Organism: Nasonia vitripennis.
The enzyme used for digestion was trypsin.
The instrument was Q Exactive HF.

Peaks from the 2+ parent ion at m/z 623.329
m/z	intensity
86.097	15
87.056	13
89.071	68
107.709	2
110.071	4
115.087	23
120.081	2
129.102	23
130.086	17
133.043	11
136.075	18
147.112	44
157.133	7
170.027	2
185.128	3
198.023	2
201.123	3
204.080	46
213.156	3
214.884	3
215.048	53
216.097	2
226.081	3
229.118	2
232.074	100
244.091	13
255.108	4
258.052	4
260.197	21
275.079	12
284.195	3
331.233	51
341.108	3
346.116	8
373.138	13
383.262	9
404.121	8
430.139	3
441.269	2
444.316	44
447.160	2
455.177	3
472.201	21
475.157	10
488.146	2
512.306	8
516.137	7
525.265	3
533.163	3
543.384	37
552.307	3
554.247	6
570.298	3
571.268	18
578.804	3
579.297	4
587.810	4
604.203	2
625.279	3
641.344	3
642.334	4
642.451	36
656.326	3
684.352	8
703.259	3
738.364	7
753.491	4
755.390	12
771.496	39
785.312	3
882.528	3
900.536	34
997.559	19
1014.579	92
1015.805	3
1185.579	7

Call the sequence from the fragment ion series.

For the precursor at m/z 623.329 in charge state 2+, the neutral mass is 1244.643 Da.

y ladder as read from the C-terminus, with water plus a proton (19.018) as the base:
y1 147.112: +128.094 = K
y2 260.197: +113.085 = L/I
y3 331.233: +71.036 = A
y4 444.316: +113.083 = L/I
y5 543.384: +99.068 = V
y6 642.451: +99.067 = V
y7 771.496: +129.045 = E
y8 900.536: +129.040 = E
y9 1014.579: +114.043 = N
Taking the last y ion from MH+ leaves 231.07 = a gap that may be A + C(+57.02) (this step gives no order)

Stepping through the b ions from the N-terminus, beginning from a proton (1.007):
b2 232.074: +231.067 = a gap that may be A + C(+57.02) (this step gives no order)
b3 346.116: +114.042 = N
b4 475.157: +129.041 = E
b5 604.203: +129.046 = E

The steps fix (231.067 Da)NEEVVLALK, where a mass stands for residues that they leave open. L stands for leucine or isoleucine, which have the same mass.

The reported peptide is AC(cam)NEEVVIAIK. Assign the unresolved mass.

Gap 231.067 -> AC(cam) (231.068)
Peptide mass: 1244.643 Da (calculated).

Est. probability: 99%
Fragment assignments: 147.112 (y1), 260.197 (y2), 331.233 (y3), 444.316 (y4), 543.384 (y5), 642.451 (y6), 771.496 (y7), 900.536 (y8), 1014.579 (y9), 587.810 (y10^2), 232.074 (b2), 346.116 (b3), 475.157 (b4), 604.203 (b5), 129.102 (y1-H2O), 130.086 (y1-NH3), 753.491 (y7-H2O), 882.528 (y8-H2O), 997.559 (y9-NH3), 578.804 (y10-H2O^2), 579.297 (y10-NH3^2), 785.312 (b7-NH3), 204.080 (a2), 157.133 (int(IA-CO)), 185.128 (int(IA)), 201.123 (int(EV-CO)), 216.097 (int(NE-CO)), 226.081 (int(NE-H2O)), 229.118 (int(EV)), 244.091 (int(NE)), 275.079 (int(C(cam)N)), 284.195 (int(VIA)), 383.262 (int(VVIA)), 404.121 (int(C(cam)NE)), 441.269 (int(EVVI)), 472.201 (int(NEEV)), 533.163 (int(C(cam)NEE)), 86.097 (imm L/I), 87.056 (imm N), 133.043 (imm C(cam))